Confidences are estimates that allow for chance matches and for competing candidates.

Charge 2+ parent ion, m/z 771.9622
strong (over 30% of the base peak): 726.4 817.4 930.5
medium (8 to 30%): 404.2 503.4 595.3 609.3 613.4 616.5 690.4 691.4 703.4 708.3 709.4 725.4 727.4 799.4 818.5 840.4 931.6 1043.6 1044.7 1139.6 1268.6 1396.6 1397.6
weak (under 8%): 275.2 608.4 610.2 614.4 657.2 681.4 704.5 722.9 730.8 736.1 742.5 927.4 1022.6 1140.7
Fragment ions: y3 = 275.2 | y4 = 404.2 | y5 = 503.4 | b6-H2O = 595.3 | b6 = 613.4 | b6 13C = 614.4 | y6 = 616.5 | y7 = 703.4 | y7 13C = 704.5 | b7-H2O = 708.3 | b7 = 726.4 | b7 13C = 727.4 | y8-H2O = 742.5 | y9-H2O = 799.4 | y9 = 817.4 | y9 13C = 818.5 | b9 = 840.4 | b10 = 927.4 | y10 = 930.5 | y10 13C = 931.6 | b11-H2O = 1022.6 | y11 = 1043.6 | y11 13C = 1044.7 | b12 = 1139.6 | b12 13C = 1140.7 | b13 = 1268.6 | b15 = 1396.6 | b15 13C = 1397.6
Shortlist:
- IVSSLLLGGSLVEGAK [99%]
Intensity explained: 83%; Backbone bonds with an ion: 9 of 15; Species: Mus musculus; Measured neutral mass: 1541.910 Da

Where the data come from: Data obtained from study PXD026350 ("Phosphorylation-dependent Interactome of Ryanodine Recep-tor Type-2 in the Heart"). The sample was sourced from Mus musculus. Experimental condition: material: heart ventricle lysate; treatment: anti-RyR2 antibody. Enzyme used for proteolysis: trypsin. Fragmentation by CID; spectra measured on LTQ Orbitrap Discovery. Low-resolution MS/MS; allow 0.5 m/z on fragment masses.